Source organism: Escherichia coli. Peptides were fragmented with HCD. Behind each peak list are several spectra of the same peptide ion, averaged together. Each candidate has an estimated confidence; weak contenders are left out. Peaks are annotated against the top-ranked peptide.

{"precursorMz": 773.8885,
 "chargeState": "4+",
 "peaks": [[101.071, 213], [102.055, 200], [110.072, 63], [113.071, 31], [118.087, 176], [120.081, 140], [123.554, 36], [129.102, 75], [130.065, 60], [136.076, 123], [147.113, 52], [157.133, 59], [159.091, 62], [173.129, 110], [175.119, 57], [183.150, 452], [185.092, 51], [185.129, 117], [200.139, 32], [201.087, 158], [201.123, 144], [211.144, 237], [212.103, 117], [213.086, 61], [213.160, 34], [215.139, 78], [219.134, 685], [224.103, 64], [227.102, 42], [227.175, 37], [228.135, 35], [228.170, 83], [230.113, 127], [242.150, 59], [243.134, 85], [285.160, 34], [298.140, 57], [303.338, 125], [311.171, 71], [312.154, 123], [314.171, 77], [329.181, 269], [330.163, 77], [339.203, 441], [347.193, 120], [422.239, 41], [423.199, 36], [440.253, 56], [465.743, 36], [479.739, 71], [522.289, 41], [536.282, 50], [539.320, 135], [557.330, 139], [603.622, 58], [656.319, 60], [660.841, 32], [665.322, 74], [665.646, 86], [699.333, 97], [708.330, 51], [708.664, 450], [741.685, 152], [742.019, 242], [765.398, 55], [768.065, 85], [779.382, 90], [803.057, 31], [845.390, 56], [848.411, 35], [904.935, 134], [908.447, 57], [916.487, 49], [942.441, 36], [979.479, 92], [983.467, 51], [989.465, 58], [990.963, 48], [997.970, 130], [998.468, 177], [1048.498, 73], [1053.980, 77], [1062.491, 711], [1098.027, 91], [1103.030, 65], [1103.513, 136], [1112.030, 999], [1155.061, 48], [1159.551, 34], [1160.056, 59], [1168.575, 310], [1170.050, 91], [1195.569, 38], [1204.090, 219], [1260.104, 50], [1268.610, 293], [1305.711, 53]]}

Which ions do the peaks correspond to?
101.071 (immonium Q); 102.055 (immonium E); 110.072 (immonium H); 118.087 (y1); 157.133 (int(LA-CO)); 159.091 (immonium W); 183.150 (int(PI-CO)); 185.129 (int(LA)); 201.087 (int(AE)); 201.123 (y2-H2O); 211.144 (int(PI)); 212.103 (int(QT-H2O)); 213.160 (int(VL)); 215.139 (a2); 219.134 (y2); 227.102 (int(EP)); 227.175 (int(LL)); 230.113 (int(QT)); 242.150 (int(IQ)); 243.134 (b2); 298.140 (int(AEP)); 314.171 (int(LAE)); 329.181 (y3-H2O); 330.163 (y3-NH3); 339.203 (int(PIQ)); 347.193 (y3); 423.199 (b7^2); 440.253 (int(PIQT)); 479.739 (b8^2); 536.282 (b9^2); 539.320 (y5-H2O); 557.330 (y5); 603.622 (b15^3); 656.319 (b11-H2O^2); 665.322 (b11^2); 665.646 (b16^3); 708.330 (b6); 708.664 (b17^3); 741.685 (b18^3); 742.019 (b18^3+i); 779.382 (b13^2); 803.057 (b20^3); 845.390 (b7); 904.935 (b15^2); 989.465 (b16-NH3^2); 997.970 (b16^2); 998.468 (b16^2+i); 1053.980 (b17-NH3^2); 1062.491 (b17^2); 1103.030 (b18-H2O^2); 1103.513 (b18-NH3^2); 1112.030 (b18^2); 1160.056 (b19-NH3^2); 1168.575 (b19^2); 1195.569 (b20-NH3^2); 1204.090 (b20^2); 1260.104 (b21-NH3^2); 1268.610 (b21^2)

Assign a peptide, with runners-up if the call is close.
- LEVNHDHLLEELDHNWEVLAEPIQTV (confident, 99%)

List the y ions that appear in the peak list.
y1, y2, y3 and y5.

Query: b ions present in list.
b2, b6, b7, b8, b9, b11, b13, b15, b16, b17, b18, b19, b20 and b21.

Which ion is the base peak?
The annotation at m/z 1112.030 is b18^2, which stands for the first 18 residues (LEVNHDHLLEELDHNWEV), charge 2+.

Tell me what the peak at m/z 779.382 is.
The ion b13^2 gives the peak at m/z 779.382; it corresponds to the first 13 residues (LEVNHDHLLEELD), charge 2+.